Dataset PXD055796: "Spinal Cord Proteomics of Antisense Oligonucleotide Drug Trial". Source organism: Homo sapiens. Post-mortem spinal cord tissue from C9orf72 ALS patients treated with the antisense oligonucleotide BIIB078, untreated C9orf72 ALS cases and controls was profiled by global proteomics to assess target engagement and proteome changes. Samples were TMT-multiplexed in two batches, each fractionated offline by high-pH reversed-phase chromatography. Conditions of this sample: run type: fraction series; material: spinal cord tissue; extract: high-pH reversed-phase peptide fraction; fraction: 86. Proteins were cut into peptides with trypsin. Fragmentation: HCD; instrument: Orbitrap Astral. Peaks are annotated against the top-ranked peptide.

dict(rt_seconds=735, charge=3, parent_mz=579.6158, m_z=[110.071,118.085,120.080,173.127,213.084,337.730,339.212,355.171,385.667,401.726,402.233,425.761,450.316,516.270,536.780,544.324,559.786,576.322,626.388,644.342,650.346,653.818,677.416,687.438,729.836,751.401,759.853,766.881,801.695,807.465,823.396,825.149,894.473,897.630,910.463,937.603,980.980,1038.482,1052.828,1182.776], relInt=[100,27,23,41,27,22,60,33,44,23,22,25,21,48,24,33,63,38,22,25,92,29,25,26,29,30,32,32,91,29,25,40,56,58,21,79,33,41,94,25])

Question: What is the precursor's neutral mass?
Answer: The expression (m/z − 1.00728) × 3 evaluates to 1735.826 Da.

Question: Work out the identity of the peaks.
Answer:
y1	118.085
b3	650.346
b5	894.473
b6++	516.270
b7++	559.786
b9++	653.818
b11++	759.853
imm H	110.071

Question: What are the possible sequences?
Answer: (tmtpro)-VMDMLHSMGPDTV, confident, 99%

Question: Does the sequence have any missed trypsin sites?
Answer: None were missed.

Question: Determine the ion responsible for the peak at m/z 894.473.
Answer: m/z 894.473 = b5; the first 5 residues (VMDML), charge 1+.

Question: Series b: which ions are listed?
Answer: b3, b5, b6, b7, b9 and b11.